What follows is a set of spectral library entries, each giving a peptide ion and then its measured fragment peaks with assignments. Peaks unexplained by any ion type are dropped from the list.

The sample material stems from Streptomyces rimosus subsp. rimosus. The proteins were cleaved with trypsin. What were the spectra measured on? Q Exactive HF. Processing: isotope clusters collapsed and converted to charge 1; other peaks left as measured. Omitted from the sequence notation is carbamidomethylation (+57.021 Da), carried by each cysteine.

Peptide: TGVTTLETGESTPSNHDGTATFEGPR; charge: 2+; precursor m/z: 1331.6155
• moz:258.145 | relInt:0.037 | ann:b3
• moz:272.172 | relInt:0.020 | ann:y2
• moz:329.194 | relInt:0.162 | ann:y3
• moz:341.182 | relInt:0.035 | ann:b4-H2O
• moz:359.194 | relInt:0.028 | ann:b4
• moz:442.231 | relInt:0.057 | ann:b5-H2O
• moz:445.233 | relInt:0.018 | ann:int. TTLE
• moz:458.237 | relInt:0.028 | ann:y4
• moz:460.241 | relInt:0.023 | ann:b5
• moz:555.316 | relInt:0.073 | ann:b6-H2O
• moz:573.328 | relInt:0.021 | ann:b6
• moz:605.308 | relInt:0.030 | ann:y5
• moz:684.356 | relInt:0.043 | ann:b7-H2O
• moz:702.370 | relInt:0.034 | ann:b7
• moz:706.358 | relInt:0.074 | ann:y6
• moz:743.344 | relInt:0.027 | ann:y14^2
• moz:777.387 | relInt:0.044 | ann:y7
• moz:803.421 | relInt:0.027 | ann:b8
• moz:842.427 | relInt:0.024 | ann:b9-H2O
• moz:878.442 | relInt:0.024 | ann:y8
• moz:935.457 | relInt:0.377 | ann:y9
• moz:989.487 | relInt:0.031 | ann:b10
• moz:1050.489 | relInt:0.134 | ann:y10
• moz:1102.015 | relInt:0.024 | ann:y21^2
• moz:1187.551 | relInt:0.085 | ann:y11
• moz:1203.057 | relInt:0.028 | ann:y23^2
• moz:1301.607 | relInt:0.040 | ann:y12
• moz:1388.636 | relInt:0.015 | ann:y13
• moz:1467.649 | relInt:0.029 | ann:y14-H2O
• moz:1468.672 | relInt:0.037 | ann:y14-NH3
• moz:1485.674 | relInt:0.813 | ann:y14
• moz:1586.719 | relInt:0.112 | ann:y15
• moz:1673.755 | relInt:0.231 | ann:y16
• moz:1727.774 | relInt:0.017 | ann:b17
• moz:1802.788 | relInt:0.040 | ann:y17
• moz:1859.835 | relInt:0.254 | ann:y18
• moz:1960.875 | relInt:0.188 | ann:y19
• moz:2071.895 | relInt:0.027 | ann:y20-H2O
• moz:2089.926 | relInt:0.199 | ann:y20
• moz:2203.005 | relInt:0.064 | ann:y21
• moz:2662.237 | relInt:1.000 | ann:parent
Chance of being right: 0.99

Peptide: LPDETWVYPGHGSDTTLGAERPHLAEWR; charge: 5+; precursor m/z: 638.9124
• moz:288.135 | relInt:0.022 | ann:int. TW
• moz:342.130 | relInt:0.063 | ann:int. PDE
• moz:361.199 | relInt:0.142 | ann:y2
• moz:443.178 | relInt:0.051 | ann:int. PDET
• moz:455.213 | relInt:0.027 | ann:b4
• moz:490.242 | relInt:0.027 | ann:y3
• moz:551.220 | relInt:0.028 | ann:int. PGHGSD
• moz:556.260 | relInt:0.023 | ann:b5
• moz:561.280 | relInt:0.062 | ann:y4
• moz:629.254 | relInt:0.037 | ann:int. PDETW
• moz:652.831 | relInt:0.025 | ann:y11-NH3^2
• moz:674.362 | relInt:0.028 | ann:y5
• moz:728.327 | relInt:0.056 | ann:int. PDETWV
• moz:742.343 | relInt:0.050 | ann:b6
• moz:818.934 | relInt:0.028 | ann:y14^2
• moz:823.399 | relInt:0.023 | ann:b7-H2O
• moz:841.410 | relInt:0.069 | ann:b7
• moz:908.475 | relInt:0.068 | ann:y7
• moz:1064.577 | relInt:0.031 | ann:y8
• moz:1193.619 | relInt:0.037 | ann:y9
• moz:1264.658 | relInt:0.095 | ann:y10
• moz:1321.679 | relInt:1.000 | ann:y11
• moz:1434.765 | relInt:0.333 | ann:y12
• moz:1535.812 | relInt:0.066 | ann:y13
• moz:1751.884 | relInt:0.025 | ann:y15
• moz:1838.913 | relInt:0.047 | ann:y16
• moz:1895.940 | relInt:0.211 | ann:y17
• moz:2032.998 | relInt:0.166 | ann:y18
• moz:2090.021 | relInt:0.093 | ann:y19
• moz:2169.062 | relInt:0.051 | ann:y20-H2O
• moz:2187.073 | relInt:0.453 | ann:y20
• moz:2350.137 | relInt:0.200 | ann:y21
Chance of being right: 0.99

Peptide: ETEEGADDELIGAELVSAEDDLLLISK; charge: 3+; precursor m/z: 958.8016
• moz:201.088 | relInt:0.082 | ann:int. AE
• moz:201.124 | relInt:0.054 | ann:int. IS
• moz:213.088 | relInt:0.072 | ann:b2-H2O
• moz:216.134 | relInt:0.056 | ann:y2-H2O
• moz:227.176 | relInt:0.059 | ann:int. LI
• moz:234.145 | relInt:0.512 | ann:y2
• moz:242.150 | relInt:0.060 | ann:int. IGA
• moz:243.134 | relInt:0.064 | ann:int. EL
• moz:258.109 | relInt:0.208 | ann:int. EGA
• moz:259.091 | relInt:0.058 | ann:int. EE
• moz:342.130 | relInt:0.110 | ann:b3-H2O
• moz:347.230 | relInt:0.264 | ann:y3
• moz:371.193 | relInt:0.161 | ann:int. IGAE
• moz:457.231 | relInt:0.080 | ann:int. DDLL
• moz:460.314 | relInt:0.291 | ann:y4
• moz:471.174 | relInt:0.056 | ann:b4-H2O
• moz:473.188 | relInt:0.077 | ann:int. DDEL
• moz:528.194 | relInt:0.068 | ann:b5-H2O
• moz:573.399 | relInt:0.124 | ann:y5
• moz:599.227 | relInt:0.131 | ann:b6-H2O
• moz:617.240 | relInt:0.108 | ann:b6
• moz:686.487 | relInt:0.082 | ann:y6
• moz:801.510 | relInt:0.091 | ann:y7
• moz:847.295 | relInt:0.061 | ann:b8
• moz:916.540 | relInt:0.127 | ann:y8
• moz:976.340 | relInt:0.250 | ann:b9
• moz:1045.581 | relInt:0.384 | ann:y9
• moz:1071.410 | relInt:0.252 | ann:b10-H2O
• moz:1089.424 | relInt:0.525 | ann:b10
• moz:1116.618 | relInt:0.363 | ann:y10
• moz:1202.508 | relInt:0.284 | ann:b11
• moz:1203.658 | relInt:1.000 | ann:y11
• moz:1259.528 | relInt:0.278 | ann:b12
• moz:1302.720 | relInt:0.406 | ann:y12
• moz:1330.570 | relInt:0.126 | ann:b13
• moz:1415.807 | relInt:0.056 | ann:y13
• moz:1459.605 | relInt:0.202 | ann:b14
Chance of being right: 0.99

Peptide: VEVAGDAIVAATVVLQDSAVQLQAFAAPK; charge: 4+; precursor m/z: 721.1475
• moz:201.124 | relInt:0.665 | ann:a2
• moz:213.161 | relInt:0.107 | ann:int. IV
• moz:226.155 | relInt:0.109 | ann:y2-H2O
• moz:228.135 | relInt:0.155 | ann:int. VQ
• moz:229.119 | relInt:1.000 | ann:b2
• moz:242.151 | relInt:0.282 | ann:int. LQ
• moz:244.094 | relInt:0.160 | ann:int. QD
• moz:244.166 | relInt:0.761 | ann:y2
• moz:284.197 | relInt:0.116 | ann:int. AIV
• moz:315.204 | relInt:0.390 | ann:y3
• moz:328.188 | relInt:0.290 | ann:b3
• moz:357.178 | relInt:0.189 | ann:int. LQD
• moz:373.174 | relInt:0.106 | ann:int. DSAV
• moz:386.244 | relInt:0.200 | ann:y4
• moz:399.222 | relInt:0.207 | ann:b4
• moz:533.312 | relInt:0.324 | ann:y5
• moz:571.277 | relInt:0.165 | ann:b6
• moz:604.350 | relInt:0.491 | ann:y6
• moz:614.315 | relInt:0.174 | ann:a7
• moz:642.312 | relInt:0.470 | ann:b7
• moz:727.396 | relInt:0.225 | ann:a8
• moz:732.407 | relInt:0.667 | ann:y7
• moz:737.388 | relInt:0.103 | ann:y14^2
• moz:755.394 | relInt:0.741 | ann:b8
• moz:845.490 | relInt:0.762 | ann:y8
• moz:854.463 | relInt:0.371 | ann:b9
• moz:925.503 | relInt:0.281 | ann:b10
• moz:956.530 | relInt:0.177 | ann:y9-NH3
• moz:973.550 | relInt:0.875 | ann:y9
• moz:1072.621 | relInt:0.412 | ann:y10
• moz:1079.572 | relInt:0.239 | ann:b12-H2O
• moz:1143.664 | relInt:0.143 | ann:y11
• moz:1230.691 | relInt:0.221 | ann:y12
• moz:1345.718 | relInt:0.382 | ann:y13
• moz:1586.844 | relInt:0.103 | ann:y15
Chance of being right: 0.99

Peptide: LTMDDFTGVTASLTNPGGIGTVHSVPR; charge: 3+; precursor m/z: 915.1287
• moz:197.129 | relInt:0.051 | ann:b2-H2O
• moz:201.123 | relInt:0.025 | ann:int. VT
• moz:212.103 | relInt:0.036 | ann:int. NP
• moz:215.140 | relInt:0.090 | ann:b2
• moz:216.099 | relInt:0.021 | ann:int. TN
• moz:272.173 | relInt:0.163 | ann:y2
• moz:325.188 | relInt:0.023 | ann:int. PGGI
• moz:348.124 | relInt:0.025 | ann:int. TMD
• moz:362.103 | relInt:0.041 | ann:int. MDD
• moz:371.237 | relInt:0.021 | ann:y3
• moz:426.236 | relInt:0.037 | ann:int. LTNP
• moz:458.273 | relInt:0.062 | ann:y4
• moz:595.336 | relInt:0.088 | ann:y5
• moz:694.398 | relInt:0.030 | ann:y6
• moz:796.440 | relInt:0.020 | ann:y16^2
• moz:852.474 | relInt:0.212 | ann:y8
• moz:960.528 | relInt:0.022 | ann:y20^2
• moz:980.456 | relInt:0.025 | ann:b9
• moz:1022.586 | relInt:0.083 | ann:y10
• moz:1079.603 | relInt:0.115 | ann:y11
• moz:1176.653 | relInt:1.000 | ann:y12
• moz:1290.698 | relInt:0.186 | ann:y13
• moz:1391.744 | relInt:0.177 | ann:y14
• moz:1504.826 | relInt:0.033 | ann:y15
• moz:1591.850 | relInt:0.037 | ann:y16
• moz:1763.933 | relInt:0.039 | ann:y18
• moz:2021.078 | relInt:0.034 | ann:y21
Chance of being right: 0.99